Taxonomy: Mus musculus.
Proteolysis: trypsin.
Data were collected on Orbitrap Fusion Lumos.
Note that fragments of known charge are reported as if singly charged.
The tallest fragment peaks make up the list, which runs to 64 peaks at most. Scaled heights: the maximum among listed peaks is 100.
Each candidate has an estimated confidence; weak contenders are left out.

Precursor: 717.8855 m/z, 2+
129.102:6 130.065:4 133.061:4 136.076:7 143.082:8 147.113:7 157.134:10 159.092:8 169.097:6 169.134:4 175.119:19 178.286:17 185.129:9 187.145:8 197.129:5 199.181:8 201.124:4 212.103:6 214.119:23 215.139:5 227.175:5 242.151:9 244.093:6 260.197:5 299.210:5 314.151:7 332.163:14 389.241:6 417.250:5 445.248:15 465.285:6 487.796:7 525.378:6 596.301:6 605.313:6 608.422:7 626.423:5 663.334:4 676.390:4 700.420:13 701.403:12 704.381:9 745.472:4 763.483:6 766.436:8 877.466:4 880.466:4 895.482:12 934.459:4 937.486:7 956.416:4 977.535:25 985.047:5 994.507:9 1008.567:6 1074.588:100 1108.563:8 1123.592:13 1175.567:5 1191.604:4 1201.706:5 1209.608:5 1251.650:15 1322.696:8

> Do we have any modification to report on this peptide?
Nope.

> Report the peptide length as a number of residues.
It has 14 residues.

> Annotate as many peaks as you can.
m/z 147.113: y1
m/z 260.197: y2
m/z 389.241: y3
m/z 676.390: y6
m/z 880.466: y8
m/z 977.535: y9
m/z 1074.588: y10
m/z 143.082: b2
m/z 214.119: b3
m/z 1175.567: b12
m/z 129.102: y1-H2O

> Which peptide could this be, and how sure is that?
- AAAFPPGFSISEIK | 99%

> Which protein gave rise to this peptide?
Ribosome production factor 1 (Rpf1, Q7TND5), residues 45 to 58.

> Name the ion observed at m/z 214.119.
m/z 214.119: b3, the first 3 residues (AAA), charge 1+.

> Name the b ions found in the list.
b2, b3 and b12.